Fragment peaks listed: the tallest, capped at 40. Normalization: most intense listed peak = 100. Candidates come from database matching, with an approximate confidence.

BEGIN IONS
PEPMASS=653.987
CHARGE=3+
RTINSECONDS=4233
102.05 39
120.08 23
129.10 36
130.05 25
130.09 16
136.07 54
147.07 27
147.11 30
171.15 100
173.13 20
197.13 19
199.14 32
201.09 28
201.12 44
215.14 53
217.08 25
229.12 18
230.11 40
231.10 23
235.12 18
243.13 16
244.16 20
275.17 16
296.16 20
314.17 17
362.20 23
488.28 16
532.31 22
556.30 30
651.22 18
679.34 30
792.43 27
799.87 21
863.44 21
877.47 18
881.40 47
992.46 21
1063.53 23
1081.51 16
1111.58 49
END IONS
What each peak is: 102.05 -> immonium E; 120.08 -> immonium F; 129.10 -> y1-H2O; 130.09 -> y1-NH3; 136.07 -> immonium Y; 147.11 -> y1; 171.15 -> a2; 199.14 -> b2; 235.12 -> PH internal; 244.16 -> y4++; 275.17 -> y2; 362.20 -> b3; 556.30 -> y9++; 799.87 -> y13++; 877.47 -> y7; 881.40 -> y14++; 1111.58 -> y9
Top hit: VVYDEQDPHFENVLQK (good, 90%)
Theoretical neutral mass: 1958.9374 Da
Explained intensity: 50%
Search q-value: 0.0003
Taxon: Blautia producta
Measured neutral mass: 1958.939 Da
Residues the ladder does not order: D4-D7, P8-H9, F10-N12, V13-L14
Likely also present: ELAEAIM[Oxidation]GISAGK (2+), giving 243.13 -> b2; 314.17 -> b3; 532.31 -> y6; 679.34 -> y7; 792.43 -> y8; 1063.53 -> y11

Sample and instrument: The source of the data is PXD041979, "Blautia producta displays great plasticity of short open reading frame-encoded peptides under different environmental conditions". Sample species: Blautia producta ATCC 27340 = DSM 2950. Conditions of this sample: strain: DSM 2950; genome: CP039126; material: cells; time: exponential phase; medium: YCFA; extract: low-molecular-weight fraction, basic depletion (ACN/TEAB). Digestion was done with trypsin. Frag. method: HCD.